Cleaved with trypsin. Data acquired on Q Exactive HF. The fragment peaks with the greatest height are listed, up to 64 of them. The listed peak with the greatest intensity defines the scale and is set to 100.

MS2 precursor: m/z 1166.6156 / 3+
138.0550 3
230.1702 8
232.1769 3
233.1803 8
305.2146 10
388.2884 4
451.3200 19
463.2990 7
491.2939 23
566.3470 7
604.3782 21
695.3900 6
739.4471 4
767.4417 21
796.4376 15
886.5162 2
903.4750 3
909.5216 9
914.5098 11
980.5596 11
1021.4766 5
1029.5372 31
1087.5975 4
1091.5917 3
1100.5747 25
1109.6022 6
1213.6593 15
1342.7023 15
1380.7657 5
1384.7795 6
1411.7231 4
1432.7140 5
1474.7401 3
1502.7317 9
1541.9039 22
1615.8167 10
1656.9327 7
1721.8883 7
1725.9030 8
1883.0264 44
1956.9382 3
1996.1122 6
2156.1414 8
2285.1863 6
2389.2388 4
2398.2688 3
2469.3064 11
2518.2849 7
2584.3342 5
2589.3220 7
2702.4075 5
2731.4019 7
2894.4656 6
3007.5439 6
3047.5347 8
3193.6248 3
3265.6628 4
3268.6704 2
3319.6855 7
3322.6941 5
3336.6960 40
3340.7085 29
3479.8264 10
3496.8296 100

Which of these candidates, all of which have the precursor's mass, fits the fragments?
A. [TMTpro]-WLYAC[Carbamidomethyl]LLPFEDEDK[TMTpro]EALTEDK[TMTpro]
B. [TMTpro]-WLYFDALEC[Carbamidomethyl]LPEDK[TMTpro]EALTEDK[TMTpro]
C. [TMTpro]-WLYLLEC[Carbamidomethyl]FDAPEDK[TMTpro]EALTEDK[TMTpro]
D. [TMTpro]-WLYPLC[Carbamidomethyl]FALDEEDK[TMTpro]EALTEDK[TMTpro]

B

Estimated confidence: firm, 99%
Fragment assignments:
m/z 305.2146: whole tag
m/z 451.3200: y1+
m/z 463.2990: a1+
m/z 491.2939: b1+
m/z 566.3470: y2+
m/z 604.3782: b2+
m/z 695.3900: y3+
m/z 739.4471: a3+
m/z 767.4417: b3+
m/z 796.4376: y4+
m/z 886.5162: a4+
m/z 903.4750: internal-PEDK[TMTpro]E
m/z 909.5216: y5+
m/z 914.5098: b4+
m/z 980.5596: y6+
m/z 1029.5372: b5+
m/z 1091.5917: y7-H2O+
m/z 1100.5747: b6+
m/z 1109.6022: y7+
m/z 1213.6593: b7+
m/z 1342.7023: b8+
m/z 1474.7401: a9+
m/z 1502.7317: b9+
m/z 1541.9039: y8+
m/z 1615.8167: b10+
m/z 1656.9327: y9+
m/z 1883.0264: y11+
m/z 1956.9382: b13+
m/z 1996.1122: y12+
m/z 2156.1414: y13+
m/z 2285.1863: y14+
m/z 2389.2388: b14+
m/z 2398.2688: y15+
m/z 2469.3064: y16+
m/z 2518.2849: b15+
m/z 2584.3342: y17+
m/z 2589.3220: b16+
m/z 2702.4075: b17+
m/z 2731.4019: y18+
m/z 2894.4656: y19+
m/z 3007.5439: y20+
m/z 3047.5347: b20+